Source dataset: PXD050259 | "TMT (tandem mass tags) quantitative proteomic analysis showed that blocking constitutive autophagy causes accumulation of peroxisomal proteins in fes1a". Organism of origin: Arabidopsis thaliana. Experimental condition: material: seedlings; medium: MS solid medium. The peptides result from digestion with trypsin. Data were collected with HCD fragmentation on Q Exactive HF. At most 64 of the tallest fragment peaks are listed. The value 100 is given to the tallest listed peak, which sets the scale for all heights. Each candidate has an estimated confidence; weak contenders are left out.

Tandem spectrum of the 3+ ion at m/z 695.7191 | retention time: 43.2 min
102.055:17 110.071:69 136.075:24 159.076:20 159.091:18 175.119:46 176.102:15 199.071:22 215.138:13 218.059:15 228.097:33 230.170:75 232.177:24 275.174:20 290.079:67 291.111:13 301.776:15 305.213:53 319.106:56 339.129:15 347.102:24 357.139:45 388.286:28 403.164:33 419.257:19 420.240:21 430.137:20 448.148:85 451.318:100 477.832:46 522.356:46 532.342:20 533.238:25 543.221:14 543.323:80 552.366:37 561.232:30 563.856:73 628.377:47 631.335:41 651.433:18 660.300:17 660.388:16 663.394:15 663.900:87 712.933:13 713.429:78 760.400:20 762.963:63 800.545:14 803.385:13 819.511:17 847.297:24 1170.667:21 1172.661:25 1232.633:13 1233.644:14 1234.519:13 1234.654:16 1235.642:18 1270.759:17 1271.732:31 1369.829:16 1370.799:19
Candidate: TGC[+57.0215]EIVVAEGDK[+304.2071]AK[+304.2071], probability 0.99
Modified residues: carbamidomethylation on C3, a TMTpro tag on K12 and a TMTpro tag on K14; Calculated monoisotopic mass: 2084.1433 Da; Mass error: -3.7 ppm; Neutral mass: 2084.135 Da; Order taken from the database: T1-G2, G10-D11
Annotated peaks:
| m/z | ion |
|---|---|
| 451.318 | y(1) |
| 522.356 | y(2) |
| 477.832 | y(3)^2 |
| 563.856 | y(5)^2 |
| 628.377 | y(6)^2 |
| 663.900 | y(7)^2 |
| 713.429 | y(8)^2 |
| 762.963 | y(9)^2 |
| 819.511 | y(10)^2 |
| 159.076 | b(2) |
| 319.106 | b(3) |
| 448.148 | b(4) |
| 561.232 | b(5) |
| 660.300 | b(6) |
| 430.137 | b(4)-H2O |
| 543.221 | b(5)-H2O |
| 291.111 | a(3) |
| 533.238 | a(5) |
| 347.102 | internal GC[+57.0215]E |
| 403.164 | internal C[+57.0215]EI |
| 102.055 | immonium E |
| 305.213 | whole tag |